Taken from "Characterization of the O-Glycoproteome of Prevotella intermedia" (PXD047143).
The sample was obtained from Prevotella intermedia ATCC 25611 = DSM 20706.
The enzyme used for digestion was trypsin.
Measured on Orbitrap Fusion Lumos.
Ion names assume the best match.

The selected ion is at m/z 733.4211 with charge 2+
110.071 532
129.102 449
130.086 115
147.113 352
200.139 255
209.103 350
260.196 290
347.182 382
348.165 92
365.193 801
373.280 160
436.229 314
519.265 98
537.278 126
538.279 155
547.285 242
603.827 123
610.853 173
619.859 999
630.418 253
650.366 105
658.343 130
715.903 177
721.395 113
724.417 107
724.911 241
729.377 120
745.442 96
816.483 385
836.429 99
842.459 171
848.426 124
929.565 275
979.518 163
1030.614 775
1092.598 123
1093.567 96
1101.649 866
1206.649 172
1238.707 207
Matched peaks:
mz,ion
147.11,y(1)+
260.20,y(2)+
373.28,y(3)+
630.42,y(5)+
745.44,y(6)+
816.48,y(7)+
929.57,y(8)+
1030.61,y(9)+
1101.65,y(10)+
1238.71,y(11)+
619.86,y(11)++
365.19,b(3)+
436.23,b(4)+
537.28,b(5)+
650.37,b(6)+
721.40,b(7)+
836.43,b(8)+
1093.57,b(10)+
547.29,b(10)++
1206.65,b(11)+
603.83,b(11)++
129.10,y(1)-H2O+
130.09,y(1)-NH3+
610.85,y(11)-H2O++
347.18,b(3)-H2O+
348.17,b(3)-NH3+
519.27,b(5)-H2O+
538.28,b(10)-H2O++
200.14,a(2)+
724.42,p-H2O++
724.91,p-NH3++
209.10,int. HA
110.07,immonium H
Candidates:
* NLHATIADKEILK, probability 0.99
Modifications: none; Formula: C65H112N18O20; Backbone bonds with an ion: 10 of 12; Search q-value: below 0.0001; Source protein: Fe-S cluster assembly ATPase SufC (sufC, A0A2D3NC24); Residues: 6-18; Organism: Prevotella intermedia; Neutral mass: 1464.828 Da; Order taken from the database: N1-L2, K9-E10